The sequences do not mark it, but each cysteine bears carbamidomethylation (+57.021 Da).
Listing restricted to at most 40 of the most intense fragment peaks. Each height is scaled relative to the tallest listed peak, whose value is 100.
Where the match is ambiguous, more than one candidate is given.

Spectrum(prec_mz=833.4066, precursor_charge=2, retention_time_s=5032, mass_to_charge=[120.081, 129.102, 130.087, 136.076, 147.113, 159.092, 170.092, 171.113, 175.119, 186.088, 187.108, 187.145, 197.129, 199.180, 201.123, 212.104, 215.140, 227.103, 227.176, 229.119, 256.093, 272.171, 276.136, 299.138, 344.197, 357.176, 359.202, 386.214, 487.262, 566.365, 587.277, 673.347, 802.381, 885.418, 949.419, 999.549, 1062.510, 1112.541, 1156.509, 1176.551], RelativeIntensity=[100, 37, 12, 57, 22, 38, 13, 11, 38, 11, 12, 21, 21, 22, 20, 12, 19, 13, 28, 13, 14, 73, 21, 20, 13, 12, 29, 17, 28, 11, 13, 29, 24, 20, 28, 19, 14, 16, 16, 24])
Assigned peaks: 175.119 y1, 272.171 y2, 386.214 y3, 487.262 y4, 673.347 y5, 802.381 y6, 949.419 y7, 1062.510 y8, 1176.551 y9, 215.140 b2, 885.418 y7-CH4SO, 197.129 b2-H2O, 344.197 b3-H2O, 587.277 b5-NH3, 187.145 a2, 212.104 internal NP, 276.136 internal FQ, 120.081 immonium F, 159.092 immonium W
Assignment: LTFQNLM(ox)EWTNPR
Est. probability: 0.99
Modifications: oxidation on M7 | Monoisotopic mass: 1664.7981 Da | Error: +0.3 ppm | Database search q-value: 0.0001 | Protein: Serpin B7 (SERPINB7, O75635) | Protein positions: 253-265 | Taxon: Homo sapiens | Residues the ladder does not order: L1-T2, F3-Q4

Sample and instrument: In terms of species, the sample is from Homo sapiens. Experimental condition: material: wound fluid; clinical group: fingertip amputation wound; treatment: silicone finger cap. The digest was prepared with trypsin. The peptides were measured on Q Exactive HF.